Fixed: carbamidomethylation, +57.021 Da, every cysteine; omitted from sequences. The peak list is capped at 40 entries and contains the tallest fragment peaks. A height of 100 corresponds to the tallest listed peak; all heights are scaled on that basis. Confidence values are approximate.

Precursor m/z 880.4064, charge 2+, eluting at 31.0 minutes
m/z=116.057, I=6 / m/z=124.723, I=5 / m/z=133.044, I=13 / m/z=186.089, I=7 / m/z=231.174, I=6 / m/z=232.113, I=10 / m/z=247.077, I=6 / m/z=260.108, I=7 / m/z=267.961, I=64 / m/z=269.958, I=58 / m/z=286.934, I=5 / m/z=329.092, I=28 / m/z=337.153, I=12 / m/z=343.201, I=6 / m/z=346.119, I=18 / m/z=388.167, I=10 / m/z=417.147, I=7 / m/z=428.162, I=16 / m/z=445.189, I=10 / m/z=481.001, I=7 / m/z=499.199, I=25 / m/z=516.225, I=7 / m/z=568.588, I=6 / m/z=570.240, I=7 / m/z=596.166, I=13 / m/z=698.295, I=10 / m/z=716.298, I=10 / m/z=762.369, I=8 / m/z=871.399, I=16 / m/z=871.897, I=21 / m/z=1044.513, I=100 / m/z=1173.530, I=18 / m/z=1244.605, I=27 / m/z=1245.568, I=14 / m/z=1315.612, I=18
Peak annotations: immonium C(cam) 133.044, b_2 186.089, int. CV-CO 232.113, int. CV 260.108, b_3-NH3 329.092, b_3 346.119, int. GCVA 388.167, b_4-NH3 428.162, b_4 445.189, b_5-NH3 499.199, b_5 516.225, b_6-NH3 570.240, b_7-H2O 698.295, b_7 716.298, y_8 762.369, parent-H2O(2+) 871.399, parent-NH3(2+) 871.897, y_11 1044.513, y_12 1173.530, y_13 1244.605, y_14 1315.612
Peptide: QGCVAAEPANGASAETAR
Reliability: fairly high
Other candidates: -
Modifications: only the fixed ones | Formula: C69H114N24O28S | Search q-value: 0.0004 | Protein match: alpha,alpha-trehalose-phosphate synthase (UDP-forming) (MARPO_0128s0020, A0A2R6W8M4) | Residues: 457-474 | Order not fixed by the main ion series: Q1-G2, P8-N10, G11-R18

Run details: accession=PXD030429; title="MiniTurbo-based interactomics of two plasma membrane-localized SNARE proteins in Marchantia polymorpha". organism=Marchantia polymorpha. Proteins were cut into peptides with trypsin. MS2 spectra: HCD, acquired on Q Exactive.